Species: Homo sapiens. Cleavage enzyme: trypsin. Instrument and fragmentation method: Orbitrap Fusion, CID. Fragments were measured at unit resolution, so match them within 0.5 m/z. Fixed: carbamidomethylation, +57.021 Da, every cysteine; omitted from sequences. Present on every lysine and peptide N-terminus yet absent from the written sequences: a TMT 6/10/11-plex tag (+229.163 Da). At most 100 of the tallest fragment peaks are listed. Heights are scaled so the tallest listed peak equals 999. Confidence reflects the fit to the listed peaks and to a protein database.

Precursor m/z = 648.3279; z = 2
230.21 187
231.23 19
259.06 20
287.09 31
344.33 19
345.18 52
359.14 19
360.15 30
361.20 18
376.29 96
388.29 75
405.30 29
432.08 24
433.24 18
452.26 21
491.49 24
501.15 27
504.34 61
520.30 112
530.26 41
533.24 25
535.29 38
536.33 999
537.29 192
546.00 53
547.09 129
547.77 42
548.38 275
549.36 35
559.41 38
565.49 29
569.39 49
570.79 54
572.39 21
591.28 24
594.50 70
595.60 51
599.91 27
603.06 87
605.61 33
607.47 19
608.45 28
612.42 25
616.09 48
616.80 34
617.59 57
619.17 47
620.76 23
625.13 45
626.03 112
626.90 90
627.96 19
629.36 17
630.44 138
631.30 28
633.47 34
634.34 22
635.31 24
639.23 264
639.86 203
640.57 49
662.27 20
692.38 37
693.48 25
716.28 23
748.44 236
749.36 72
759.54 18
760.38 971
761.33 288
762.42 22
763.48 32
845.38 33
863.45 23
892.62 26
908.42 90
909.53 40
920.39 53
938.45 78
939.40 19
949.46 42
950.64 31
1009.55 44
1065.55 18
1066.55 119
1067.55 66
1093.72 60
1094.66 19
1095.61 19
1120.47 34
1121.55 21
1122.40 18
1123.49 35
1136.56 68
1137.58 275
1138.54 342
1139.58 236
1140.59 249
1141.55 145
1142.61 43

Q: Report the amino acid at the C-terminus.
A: The residue is lysine (K).

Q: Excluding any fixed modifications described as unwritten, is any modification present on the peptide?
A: No, nothing to report.

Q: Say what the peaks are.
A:
y2 536.33
b5 760.38
b5 isotope 761.33
b3 548.38
parent-H2O 2+ 639.23
y4 748.44
y2 isotope 537.29
a3 520.30
y1 376.29
y5 908.42
b2 388.29
y4 isotope 749.36
b6 920.39
y6 1009.55
b3-H2O 530.26
y5 isotope 909.53
b3 isotope 549.36

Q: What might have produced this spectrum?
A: GTCPDCK [very likely]

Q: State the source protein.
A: NFX1-type zinc finger-containing protein 1 (ZNFX1, Q9P2E3), residues 1867 to 1873.

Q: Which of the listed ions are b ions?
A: b2, b3, b5 and b6.

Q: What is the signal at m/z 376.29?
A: m/z 376.29 corresponds to y1, i.e. the last residue (K), charge 1+.

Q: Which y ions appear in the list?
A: y1, y2, y4, y5 and y6.